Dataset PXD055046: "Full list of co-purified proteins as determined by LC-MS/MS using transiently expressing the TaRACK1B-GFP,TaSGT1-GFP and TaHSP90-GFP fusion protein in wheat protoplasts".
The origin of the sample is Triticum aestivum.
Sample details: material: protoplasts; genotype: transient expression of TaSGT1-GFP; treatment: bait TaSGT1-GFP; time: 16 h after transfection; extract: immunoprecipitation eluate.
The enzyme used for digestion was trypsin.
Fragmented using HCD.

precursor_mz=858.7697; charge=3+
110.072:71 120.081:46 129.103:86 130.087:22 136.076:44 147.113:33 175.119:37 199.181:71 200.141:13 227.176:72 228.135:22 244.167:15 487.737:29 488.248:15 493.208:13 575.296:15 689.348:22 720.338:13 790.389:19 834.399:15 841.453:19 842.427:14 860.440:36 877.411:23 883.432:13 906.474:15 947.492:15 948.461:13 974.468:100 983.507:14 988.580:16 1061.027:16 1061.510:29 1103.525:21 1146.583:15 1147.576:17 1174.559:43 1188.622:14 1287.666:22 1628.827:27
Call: LLINPEEHPMLIAEPSTNSGQQR
Confidence in the match: near certain
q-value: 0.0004 | Observed mass: 2573.287 Da | Order not fixed by the main ion series: I3-E7, P9-L11, T17-N18, G20-Q22
Peak labels:
- 175.119: y1
- 488.248: y4
- 575.296: y5
- 790.389: y7
- 877.411: y8
- 974.468: y9
- 487.737: y9(2+)
- 1103.525: y10
- 1174.559: y11
- 1628.827: y15
- 883.432: y16(2+)
- 227.176: b2
- 1287.666: b11
- 199.181: a2
- 200.141: IN-CO internal
- 228.135: IN internal
- 493.208: PEEH internal
- 110.072: imm. H